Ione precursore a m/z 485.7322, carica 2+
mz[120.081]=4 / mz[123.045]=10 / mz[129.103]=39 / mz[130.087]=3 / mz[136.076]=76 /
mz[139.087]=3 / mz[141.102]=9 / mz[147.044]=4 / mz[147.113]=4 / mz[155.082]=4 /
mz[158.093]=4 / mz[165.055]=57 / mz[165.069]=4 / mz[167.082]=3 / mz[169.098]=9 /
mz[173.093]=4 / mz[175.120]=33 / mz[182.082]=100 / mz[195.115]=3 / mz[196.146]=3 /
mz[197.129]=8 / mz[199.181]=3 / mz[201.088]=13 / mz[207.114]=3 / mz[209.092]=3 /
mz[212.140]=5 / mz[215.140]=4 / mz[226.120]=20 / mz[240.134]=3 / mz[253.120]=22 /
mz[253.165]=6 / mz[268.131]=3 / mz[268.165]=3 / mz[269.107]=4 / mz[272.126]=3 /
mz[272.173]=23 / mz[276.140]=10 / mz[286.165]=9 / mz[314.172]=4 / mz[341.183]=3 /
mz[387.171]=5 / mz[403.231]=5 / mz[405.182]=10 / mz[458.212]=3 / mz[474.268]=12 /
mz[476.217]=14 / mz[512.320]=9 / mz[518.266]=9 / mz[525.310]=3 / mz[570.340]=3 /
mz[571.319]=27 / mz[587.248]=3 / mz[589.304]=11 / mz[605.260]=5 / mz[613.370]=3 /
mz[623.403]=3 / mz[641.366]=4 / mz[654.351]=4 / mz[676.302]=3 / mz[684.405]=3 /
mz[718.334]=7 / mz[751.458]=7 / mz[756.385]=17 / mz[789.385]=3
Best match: M(ox)KEIAEAY, almost certain, 99%
Mods: oxidation on M1 | Calculated mass: 969.4477 Da | Mass error: +2.2 ppm | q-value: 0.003 | Measured neutral mass: 969.450 Da | Specificity: one end was not made by the enzyme
Labelled peaks:
m/z 136.076: Imm-Y
m/z 182.082: y1
m/z 212.140: b2-CH4SO
m/z 253.120: y2
m/z 272.126: int(AEA)
m/z 276.140: b2
m/z 314.172: int(EIA)
m/z 341.183: b3-CH4SO
m/z 387.171: b3-H2O
m/z 405.182: b3
m/z 518.266: b4
m/z 589.304: b5
m/z 654.351: b6-CH4SO
m/z 789.385: b7

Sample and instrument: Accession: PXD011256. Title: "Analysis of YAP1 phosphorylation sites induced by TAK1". In terms of species, the sample is from Homo sapiens. Anti-Flag immunoprecipitation of YAP from transfected HEK293T cells, trypsin digestion 16 h, C18 ZipTip desalting; nano-LC (Easy nLC, 12 cm C18 1.9 µm column) on LTQ Orbitrap Elite; label-free phosphosite quantitation by extracted ion chromatograms. The sample: strain: HEK293T; material: cells; genotype: Flag-YAP with HA-TAK1 kinase-dead overexpression; extract: anti-Flag immunoprecipitate (YAP). Proteins were proteolysed with trypsin. Setup: LTQ Orbitrap Elite, HCD.